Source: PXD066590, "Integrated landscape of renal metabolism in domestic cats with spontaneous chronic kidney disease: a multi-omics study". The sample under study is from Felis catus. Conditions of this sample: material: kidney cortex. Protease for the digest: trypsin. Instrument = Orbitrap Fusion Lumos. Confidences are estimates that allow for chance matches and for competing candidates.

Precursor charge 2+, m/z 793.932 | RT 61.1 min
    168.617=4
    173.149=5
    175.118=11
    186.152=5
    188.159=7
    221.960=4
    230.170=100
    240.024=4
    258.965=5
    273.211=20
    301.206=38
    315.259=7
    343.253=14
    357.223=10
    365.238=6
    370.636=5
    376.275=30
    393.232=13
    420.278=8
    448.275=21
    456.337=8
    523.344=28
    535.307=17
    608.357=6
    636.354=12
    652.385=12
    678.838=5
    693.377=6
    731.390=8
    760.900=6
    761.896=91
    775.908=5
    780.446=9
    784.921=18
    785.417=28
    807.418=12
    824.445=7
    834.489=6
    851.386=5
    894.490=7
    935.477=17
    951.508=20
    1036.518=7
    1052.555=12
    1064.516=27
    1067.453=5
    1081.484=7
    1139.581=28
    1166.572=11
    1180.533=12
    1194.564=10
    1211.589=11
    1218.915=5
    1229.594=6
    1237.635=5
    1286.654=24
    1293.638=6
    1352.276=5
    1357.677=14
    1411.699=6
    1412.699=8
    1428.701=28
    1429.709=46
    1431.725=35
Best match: (tmt)-AFSTGNQEFK(tmt), 99%
Modified residues: a TMT 6/10/11-plex tag on the N-terminus and a TMT 6/10/11-plex tag on K10
Formula: C66[13C]8H113N15[15N]2O21
Calculated mass: 1585.8506 Da
Explained intensity: 54%
Cleavages seen: 9 of 9
From protein: Pantetheinase (VNN1, A0ABI7XC02)
Taxon: Felis catus
Observed mass: 1585.849 Da
Annotation: 376.275 = y1+, 523.344 = y2+, 652.385 = y3+, 780.446 = y4+, 894.490 = y5+, 951.508 = y6+, 1052.555 = y7+, 1139.581 = y8+, 1286.654 = y9+, 301.206 = b1+, 448.275 = b2+, 535.307 = b3+, 636.354 = b4+, 693.377 = b5+, 807.418 = b6+, 935.477 = b7+, 1064.516 = b8+, 1211.589 = b9+, 1194.564 = b9-NH3+, 273.211 = a1+, 420.278 = a2+, 608.357 = a4+, 1036.518 = a8+, 784.921 = precursor-H2O++, 785.417 = precursor-NH3++, 230.170 = cleaved tag